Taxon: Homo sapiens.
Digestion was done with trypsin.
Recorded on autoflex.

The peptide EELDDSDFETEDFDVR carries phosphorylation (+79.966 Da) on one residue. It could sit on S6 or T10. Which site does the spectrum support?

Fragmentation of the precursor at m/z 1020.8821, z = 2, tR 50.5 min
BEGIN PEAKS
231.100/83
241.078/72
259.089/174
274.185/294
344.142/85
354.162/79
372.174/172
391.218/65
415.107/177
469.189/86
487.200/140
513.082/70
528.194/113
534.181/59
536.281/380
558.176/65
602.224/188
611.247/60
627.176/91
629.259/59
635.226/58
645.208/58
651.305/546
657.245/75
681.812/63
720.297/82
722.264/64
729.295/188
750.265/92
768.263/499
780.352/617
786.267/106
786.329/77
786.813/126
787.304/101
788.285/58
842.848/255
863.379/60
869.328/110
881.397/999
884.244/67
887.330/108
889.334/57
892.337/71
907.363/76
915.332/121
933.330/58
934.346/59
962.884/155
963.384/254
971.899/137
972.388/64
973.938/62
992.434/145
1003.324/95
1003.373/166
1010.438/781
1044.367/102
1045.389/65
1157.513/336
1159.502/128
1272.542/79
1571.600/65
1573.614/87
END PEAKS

Supporting ion data: y7 at 881.397, y8 at 1010.438 and y9 at 1157.513. Fit: S6, not T10. The modification is located at S6, i.e. EELDDS[Phospho]DFETEDFDVR.

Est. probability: 0.99
Assigned peaks:
231.100: a2
241.078: b2-H2O
259.089: b2
274.185: y2
344.142: internal LDD
354.162: b3-H2O
372.174: b3
469.189: b4-H2O
487.200: b4
513.082: internal DDS[Phospho]D
536.281: y4
602.224: b5
651.305: y5
780.352: y6
786.267: b7-H3PO4
842.848: y14-H3PO4²⁺
863.379: y7-H2O
881.397: y7
884.244: b7
907.363: y15-H3PO4²⁺
933.330: b8-H3PO4
971.899: p-H3PO4²⁺
992.434: y8-H2O
1010.438: y8
1157.513: y9
1272.542: y10
1571.600: y13-H3PO4